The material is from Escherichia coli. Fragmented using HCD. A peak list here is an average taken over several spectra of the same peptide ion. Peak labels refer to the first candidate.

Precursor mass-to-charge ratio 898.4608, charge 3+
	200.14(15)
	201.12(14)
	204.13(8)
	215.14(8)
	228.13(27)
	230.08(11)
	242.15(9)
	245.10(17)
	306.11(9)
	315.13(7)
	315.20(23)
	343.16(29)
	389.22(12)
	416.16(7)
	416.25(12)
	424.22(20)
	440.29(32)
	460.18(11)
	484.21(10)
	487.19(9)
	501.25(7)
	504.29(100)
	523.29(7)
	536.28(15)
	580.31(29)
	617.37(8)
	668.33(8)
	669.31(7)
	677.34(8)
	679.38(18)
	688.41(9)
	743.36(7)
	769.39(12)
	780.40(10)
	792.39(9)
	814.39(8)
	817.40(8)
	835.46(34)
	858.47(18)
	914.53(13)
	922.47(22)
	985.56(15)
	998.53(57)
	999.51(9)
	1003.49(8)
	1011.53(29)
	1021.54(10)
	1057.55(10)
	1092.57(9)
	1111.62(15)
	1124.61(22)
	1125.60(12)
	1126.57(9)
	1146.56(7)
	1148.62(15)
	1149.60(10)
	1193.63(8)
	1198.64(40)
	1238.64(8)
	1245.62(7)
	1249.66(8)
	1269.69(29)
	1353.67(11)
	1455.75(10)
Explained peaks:
- 504.29: y4
- 835.46: y7
- 440.29: y4-CH4SO
- 343.16: IND internal
- 1011.53: b9
- 228.13: b2
- 922.47: y8
- 1124.61: b10
- 858.47: y8-CH4SO
- 200.14: a2
- 1125.60: b10 isotope
- 389.22: y3-H2O
- 769.39: b7
- 1353.67: b12
- 1021.54: y9
- 1455.75: y13
- 1092.57: y10
- 306.11: SM(+15.99)A internal
- 688.41: y6
- 792.39: b14-H2O++
- 668.33: b12-H2O++
- 1193.63: y11
- 617.37: y5
- 677.34: b12++
- 1238.64: b11
- 1003.49: b18++
- 501.25: b5-H2O
Proposed sequence: NLGFSHLEIINDFTAVSM(+15.99)AIPM(+15.99)LK
Certainty: 99%
Modified residues: oxidation on M18 and oxidation on M22
Theoretical neutral mass: 2692.3604 Da
Intensity explained: 48%
Bond coverage: 14 of 23
From protein: Glucokinase (glk, P0A6V8)
Residues whose order the peaks leave open: N1-L2, G3-L7, E8-I9, P21-K24